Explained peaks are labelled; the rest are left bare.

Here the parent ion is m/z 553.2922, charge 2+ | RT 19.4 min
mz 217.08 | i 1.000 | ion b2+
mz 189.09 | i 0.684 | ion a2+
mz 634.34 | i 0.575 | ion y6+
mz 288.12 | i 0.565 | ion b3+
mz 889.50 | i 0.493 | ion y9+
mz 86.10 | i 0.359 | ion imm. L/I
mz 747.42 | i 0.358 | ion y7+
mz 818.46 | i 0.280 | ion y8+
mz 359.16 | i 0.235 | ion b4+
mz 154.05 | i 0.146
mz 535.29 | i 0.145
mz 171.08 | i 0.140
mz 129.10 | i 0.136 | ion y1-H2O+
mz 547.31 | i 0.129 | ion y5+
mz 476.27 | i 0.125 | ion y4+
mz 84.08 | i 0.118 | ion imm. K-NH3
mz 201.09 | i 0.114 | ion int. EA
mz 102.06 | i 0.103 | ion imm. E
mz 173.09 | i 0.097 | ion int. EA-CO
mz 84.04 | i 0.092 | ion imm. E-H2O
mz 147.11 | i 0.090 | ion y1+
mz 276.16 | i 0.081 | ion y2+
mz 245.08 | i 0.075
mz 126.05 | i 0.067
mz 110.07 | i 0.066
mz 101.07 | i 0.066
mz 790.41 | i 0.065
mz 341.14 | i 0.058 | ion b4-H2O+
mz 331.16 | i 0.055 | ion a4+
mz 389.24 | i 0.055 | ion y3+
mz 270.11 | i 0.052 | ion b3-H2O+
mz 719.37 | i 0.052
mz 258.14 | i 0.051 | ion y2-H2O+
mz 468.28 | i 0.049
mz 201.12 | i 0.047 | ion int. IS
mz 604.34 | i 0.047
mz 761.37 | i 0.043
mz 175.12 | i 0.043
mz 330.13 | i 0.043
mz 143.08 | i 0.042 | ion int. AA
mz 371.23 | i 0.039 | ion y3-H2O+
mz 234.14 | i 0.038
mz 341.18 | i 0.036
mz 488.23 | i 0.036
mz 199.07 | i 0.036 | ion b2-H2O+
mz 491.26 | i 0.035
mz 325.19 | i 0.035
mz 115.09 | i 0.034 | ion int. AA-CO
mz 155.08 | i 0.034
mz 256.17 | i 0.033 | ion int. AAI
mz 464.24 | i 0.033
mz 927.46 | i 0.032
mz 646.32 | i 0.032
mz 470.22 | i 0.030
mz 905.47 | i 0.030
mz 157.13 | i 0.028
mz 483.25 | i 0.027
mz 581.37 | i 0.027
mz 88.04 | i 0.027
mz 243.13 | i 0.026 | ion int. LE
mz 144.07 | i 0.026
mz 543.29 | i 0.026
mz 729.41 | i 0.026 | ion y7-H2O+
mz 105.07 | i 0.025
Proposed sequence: SEAAISASLEK
Probability correct: 99%
Modified residues: none
Molecular formula: C46H80N12O19
Calculated monoisotopic mass: 1104.5663 Da
Share of listed intensity explained: 79%
Bond coverage: 9 of 10
Protein match: Fatty acid CoA ligase Acsl3 (ACSL3, O95573)
Protein positions: 663-673
Species: Homo sapiens
Residues the ladder does not order: S1-E2

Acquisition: Species of origin: Homo sapiens. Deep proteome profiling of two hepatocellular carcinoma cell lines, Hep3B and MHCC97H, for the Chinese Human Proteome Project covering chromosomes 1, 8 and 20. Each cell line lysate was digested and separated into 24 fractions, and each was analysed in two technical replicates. Conditions of this sample: run type: fraction series; strain: Hep3B; material: cells; health: hepatocellular carcinoma; method: Q Exactive, data-dependent LC-MS/MS; fraction: fraction 19. Frag. method: HCD.